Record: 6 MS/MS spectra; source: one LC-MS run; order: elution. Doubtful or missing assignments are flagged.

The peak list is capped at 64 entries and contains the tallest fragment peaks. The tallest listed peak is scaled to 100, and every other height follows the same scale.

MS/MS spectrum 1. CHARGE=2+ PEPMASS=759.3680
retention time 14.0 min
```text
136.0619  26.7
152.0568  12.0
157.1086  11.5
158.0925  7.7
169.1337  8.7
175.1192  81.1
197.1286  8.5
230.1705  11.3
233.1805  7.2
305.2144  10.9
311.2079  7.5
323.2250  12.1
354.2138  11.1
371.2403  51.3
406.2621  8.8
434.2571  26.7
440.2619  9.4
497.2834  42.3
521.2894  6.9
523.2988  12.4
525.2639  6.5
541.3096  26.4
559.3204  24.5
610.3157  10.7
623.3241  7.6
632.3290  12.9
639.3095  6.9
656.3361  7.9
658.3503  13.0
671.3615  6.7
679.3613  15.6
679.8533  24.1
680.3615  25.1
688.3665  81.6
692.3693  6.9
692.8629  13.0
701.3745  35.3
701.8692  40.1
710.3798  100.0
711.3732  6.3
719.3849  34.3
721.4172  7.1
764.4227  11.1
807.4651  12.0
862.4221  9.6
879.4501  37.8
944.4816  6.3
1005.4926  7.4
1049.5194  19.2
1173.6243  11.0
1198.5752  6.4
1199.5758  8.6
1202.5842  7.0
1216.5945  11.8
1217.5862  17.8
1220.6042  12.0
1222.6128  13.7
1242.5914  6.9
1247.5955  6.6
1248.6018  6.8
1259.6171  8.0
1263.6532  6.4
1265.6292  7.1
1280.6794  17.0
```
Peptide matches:
1) [TMTpro]-ESSRDTS[Phospho]PVR, probability 99%
Modifications: a TMTpro tag on the N-terminus and phosphorylation on S7
Formula: C52[13C]7H102N17[15N]2O25P
Taxon: Mus musculus
Marked peaks: 157.1086 is y1-H2O; 158.0925 is y1-NH3; 175.1192 is y1; 305.2144 is intact tag; 354.2138 is y3-NH3; 371.2403 is y3; 406.2621 is a1; 434.2571 is b1; 440.2619 is y4-H3PO4; 521.2894 is b2; 525.2639 is b7-H3PO4++; 541.3096 is y5-H3PO4; 623.3241 is b9-H3PO4++; 656.3361 is y6-H3PO4; 710.3798 is p-H3PO4++; 764.4227 is b4; 862.4221 is b5-NH3; 879.4501 is b5; 1049.5194 is b7-H3PO4

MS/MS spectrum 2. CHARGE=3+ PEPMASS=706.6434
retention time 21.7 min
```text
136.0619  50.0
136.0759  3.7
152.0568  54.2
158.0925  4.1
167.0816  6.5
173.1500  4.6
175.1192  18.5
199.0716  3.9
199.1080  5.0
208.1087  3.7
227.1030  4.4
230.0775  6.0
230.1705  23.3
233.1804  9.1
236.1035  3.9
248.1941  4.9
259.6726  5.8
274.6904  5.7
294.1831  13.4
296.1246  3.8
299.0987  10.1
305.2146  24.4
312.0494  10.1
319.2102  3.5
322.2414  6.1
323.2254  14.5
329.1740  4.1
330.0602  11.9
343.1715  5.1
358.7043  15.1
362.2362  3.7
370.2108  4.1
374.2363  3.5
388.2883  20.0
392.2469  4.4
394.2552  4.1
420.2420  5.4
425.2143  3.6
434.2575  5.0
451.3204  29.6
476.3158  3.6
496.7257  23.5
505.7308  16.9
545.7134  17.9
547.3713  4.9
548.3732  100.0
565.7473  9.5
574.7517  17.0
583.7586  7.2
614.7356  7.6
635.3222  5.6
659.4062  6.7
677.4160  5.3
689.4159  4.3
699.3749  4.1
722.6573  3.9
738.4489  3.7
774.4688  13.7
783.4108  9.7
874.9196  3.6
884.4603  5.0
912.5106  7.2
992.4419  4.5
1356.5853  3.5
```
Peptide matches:
1) [+304.2071]-GRS[+79.9663]EC[+58.0055]DSS[+79.9663]PEPK[+304.2071], probability 65%
2) [+304.2071]-GRS[+79.9663]EC[+58.0055]DS[+79.9663]SPEPK[+304.2071], probability 25%
Same sequence; the site is what is uncertain.
Taxon: Mus musculus
Marked peaks (top candidate): 259.6726 is b2++; 274.6904 is y2++; 294.1831 is b3-H3PO4++; 305.2146 is intact tag; 343.1715 is b3++; 358.7043 is b4-H3PO4++; 362.2362 is b1; 451.3204 is y1; 496.7257 is b6-H3PO4++; 545.7134 is b6++; 548.3732 is y2; 659.4062 is y3-H2O; 677.4160 is y3; 774.4688 is y4; 992.4419 is b6-H3PO4

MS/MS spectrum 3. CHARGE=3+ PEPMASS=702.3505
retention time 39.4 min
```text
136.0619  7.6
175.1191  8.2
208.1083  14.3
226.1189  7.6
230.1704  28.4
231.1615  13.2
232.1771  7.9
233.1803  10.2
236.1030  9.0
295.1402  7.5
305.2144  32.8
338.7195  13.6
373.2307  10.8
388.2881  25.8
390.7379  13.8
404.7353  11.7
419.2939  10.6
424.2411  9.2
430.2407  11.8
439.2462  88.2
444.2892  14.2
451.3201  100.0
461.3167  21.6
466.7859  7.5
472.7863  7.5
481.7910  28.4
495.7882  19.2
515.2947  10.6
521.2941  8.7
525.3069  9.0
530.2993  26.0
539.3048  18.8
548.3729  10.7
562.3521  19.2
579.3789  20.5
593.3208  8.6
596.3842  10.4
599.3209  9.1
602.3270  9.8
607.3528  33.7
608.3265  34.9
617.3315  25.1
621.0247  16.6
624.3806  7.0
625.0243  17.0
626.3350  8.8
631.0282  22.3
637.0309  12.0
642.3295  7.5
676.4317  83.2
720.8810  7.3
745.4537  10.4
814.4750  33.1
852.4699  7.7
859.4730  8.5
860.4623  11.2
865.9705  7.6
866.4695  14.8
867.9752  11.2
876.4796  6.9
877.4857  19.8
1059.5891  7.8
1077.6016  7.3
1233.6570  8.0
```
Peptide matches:
1) [TMTpro]-RYPSS[Phospho]ISSS[Phospho]PQK[TMTpro], probability 95%
Modifications: a TMTpro tag on the N-terminus, phosphorylation on S5, phosphorylation on S9 and a TMTpro tag on K12
Formula: C73[13C]14H145N19[15N]4O32P2
Marked peaks: 226.1189 is internal-PQ; 231.1615 is b1++; 305.2144 is intact tag; 338.7195 is y3++; 373.2307 is y4-H3PO4++; 404.7353 is b4++; 439.2462 is b5-H3PO4++; 451.3201 is y1; 461.3167 is b1; 495.7882 is b6-H3PO4++; 539.3048 is b7-H3PO4++; 562.3521 is y2-NH3; 579.3789 is y2; 596.3842 is a2; 607.3528 is b2-NH3; 624.3806 is b2; 676.4317 is y3; 745.4537 is y4-H3PO4; 877.4857 is b5-H3PO4; 1077.6016 is b7-H3PO4

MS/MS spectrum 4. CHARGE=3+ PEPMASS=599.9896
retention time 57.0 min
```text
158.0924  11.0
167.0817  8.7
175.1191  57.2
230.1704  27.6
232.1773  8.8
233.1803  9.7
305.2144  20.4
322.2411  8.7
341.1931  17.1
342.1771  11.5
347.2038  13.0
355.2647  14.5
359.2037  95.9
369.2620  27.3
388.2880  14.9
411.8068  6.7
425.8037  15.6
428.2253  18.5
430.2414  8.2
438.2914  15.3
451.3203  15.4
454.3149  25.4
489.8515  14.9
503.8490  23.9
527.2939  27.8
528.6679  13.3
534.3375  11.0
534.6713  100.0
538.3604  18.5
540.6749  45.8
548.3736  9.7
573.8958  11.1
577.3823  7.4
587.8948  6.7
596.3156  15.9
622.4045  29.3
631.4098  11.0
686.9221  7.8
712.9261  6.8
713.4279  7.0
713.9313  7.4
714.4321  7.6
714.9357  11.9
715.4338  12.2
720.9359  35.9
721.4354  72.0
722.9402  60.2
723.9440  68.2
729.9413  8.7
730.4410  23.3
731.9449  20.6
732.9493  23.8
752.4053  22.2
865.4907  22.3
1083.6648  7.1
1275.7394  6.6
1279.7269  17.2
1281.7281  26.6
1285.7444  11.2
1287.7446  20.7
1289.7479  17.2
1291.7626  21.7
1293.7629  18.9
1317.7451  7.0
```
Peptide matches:
1) [TMTpro]-K[TMTpro]LGVS[Phospho]VS[Phospho]PSR, probability 98%
Modifications: a TMTpro tag on the N-terminus, a TMTpro tag on K1, phosphorylation on S5 and phosphorylation on S7
Formula: C60[13C]14H132N16[15N]4O26P2
Taxon: Mus musculus
Marked peaks: 158.0924 is y1-NH3; 175.1191 is y1; 305.2144 is intact tag; 341.1931 is y3-H2O; 342.1771 is y3-NH3; 359.2037 is y3; 369.2620 is b1++; 425.8037 is b2++; 428.2253 is y4-H3PO4; 454.3149 is b3++; 503.8490 is b4++; 527.2939 is y5-H3PO4; 538.3604 is b5-H3PO4++; 587.8948 is b6-H3PO4++

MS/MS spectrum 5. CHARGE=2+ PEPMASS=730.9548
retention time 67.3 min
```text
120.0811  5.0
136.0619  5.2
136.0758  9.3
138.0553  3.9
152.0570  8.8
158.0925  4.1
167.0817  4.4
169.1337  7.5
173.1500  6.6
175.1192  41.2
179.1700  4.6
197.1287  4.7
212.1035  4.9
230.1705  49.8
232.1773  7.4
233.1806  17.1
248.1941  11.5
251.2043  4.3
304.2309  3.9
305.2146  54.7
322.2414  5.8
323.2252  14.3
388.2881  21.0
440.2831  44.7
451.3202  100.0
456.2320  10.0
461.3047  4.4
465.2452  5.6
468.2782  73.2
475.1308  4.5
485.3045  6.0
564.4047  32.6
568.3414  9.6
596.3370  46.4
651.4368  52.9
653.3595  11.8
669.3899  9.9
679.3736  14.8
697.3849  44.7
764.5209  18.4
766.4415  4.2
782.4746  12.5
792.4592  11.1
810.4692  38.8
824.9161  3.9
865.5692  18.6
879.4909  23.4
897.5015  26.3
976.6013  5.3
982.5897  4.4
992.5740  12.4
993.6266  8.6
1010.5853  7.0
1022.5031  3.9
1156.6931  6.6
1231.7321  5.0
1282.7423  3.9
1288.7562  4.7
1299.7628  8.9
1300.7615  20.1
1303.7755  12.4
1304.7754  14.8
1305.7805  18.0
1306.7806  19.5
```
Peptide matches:
1) [TMTpro]-YQTLSLK[TMTpro], probability 99%
Modifications: a TMTpro tag on the N-terminus and a TMTpro tag on K7
Formula: C55[13C]14H115N11[15N]4O18
Taxon: Mus musculus
Marked peaks: 136.0758 is Y immonium; 305.2146 is intact tag; 440.2831 is a1; 451.3202 is y1; 468.2782 is b1; 564.4047 is y2; 568.3414 is a2; 596.3370 is b2; 651.4368 is y3; 669.3899 is a3; 679.3736 is b3-H2O; 697.3849 is b3; 764.5209 is y4; 782.4746 is a4; 792.4592 is b4-H2O; 810.4692 is b4; 865.5692 is y5; 879.4909 is b5-H2O; 897.5015 is b5; 976.6013 is y6-NH3; 982.5897 is a6; 992.5740 is b6-H2O; 993.6266 is y6; 1010.5853 is b6

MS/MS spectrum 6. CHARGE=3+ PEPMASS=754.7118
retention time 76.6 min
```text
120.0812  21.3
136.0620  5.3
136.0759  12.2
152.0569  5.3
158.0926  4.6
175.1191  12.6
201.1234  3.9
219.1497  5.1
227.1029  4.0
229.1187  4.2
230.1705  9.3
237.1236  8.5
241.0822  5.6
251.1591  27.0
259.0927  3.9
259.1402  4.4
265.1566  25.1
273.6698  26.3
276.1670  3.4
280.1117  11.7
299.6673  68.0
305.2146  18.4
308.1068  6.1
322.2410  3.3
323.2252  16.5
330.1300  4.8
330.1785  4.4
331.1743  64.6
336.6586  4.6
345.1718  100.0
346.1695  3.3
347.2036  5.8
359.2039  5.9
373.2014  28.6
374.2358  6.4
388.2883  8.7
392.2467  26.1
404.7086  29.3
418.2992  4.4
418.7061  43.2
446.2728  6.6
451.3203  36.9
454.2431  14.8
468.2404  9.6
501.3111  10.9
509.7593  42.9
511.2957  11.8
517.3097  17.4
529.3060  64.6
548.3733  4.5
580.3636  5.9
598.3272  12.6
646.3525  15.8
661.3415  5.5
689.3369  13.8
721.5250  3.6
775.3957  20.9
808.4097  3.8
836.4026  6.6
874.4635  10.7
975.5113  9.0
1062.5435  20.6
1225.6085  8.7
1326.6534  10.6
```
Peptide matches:
1) [+304.2071]-SHC[+58.0055]FVTYSTVEEAVATR, probability 90%
Taxon: Mus musculus
Marked peaks: 120.0812 is F immonium; 136.0759 is Y immonium; 158.0926 is y1-NH3; 175.1191 is y1; 259.1402 is y2-NH3; 265.1566 is b2++; 276.1670 is y2; 305.2146 is intact tag; 330.1300 is internal-EEA; 330.1785 is y3-NH3; 336.6586 is b3-H2O++; 347.2036 is y3; 392.2467 is b1; 446.2728 is y4; 501.3111 is a2; 511.2957 is b2-H2O; 517.3097 is y5; 529.3060 is b2; 646.3525 is y6; 775.3957 is y7; 874.4635 is y8; 975.5113 is y9; 1062.5435 is y10; 1225.6085 is y11; 1326.6534 is y12

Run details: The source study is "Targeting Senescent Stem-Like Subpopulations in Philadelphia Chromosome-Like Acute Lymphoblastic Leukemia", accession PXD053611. This one is from Mus musculus. The study looks for mechanisms of therapeutic escape in CRLF2-rearranged Ph-like acute lymphoblastic leukemia patient-derived xenografts treated in vivo with the JAK inhibitor ruxolitinib. Leukemia cells harvested at five treatment timepoints from two xenograft models were combined in one TMT16 phosphoproteomics pool. The pool was fractionated, and each run is one fraction. Sample conditions: run type: fraction series; material: leukemia cells from xenograft; health: CRLF2-rearranged Ph-like B-cell acute lymphoblastic leukemia; treatment: ruxolitinib in vivo; extract: TiO2 phosphopeptide enrichment; mixed channels: ruxolitinib 0, 3, 7, 28, 56 days in two xenograft models; fraction: 9. Enzymatic digestion was performed using trypsin. Spectra were acquired by HCD fragmentation; the instrument was Q Exactive HF.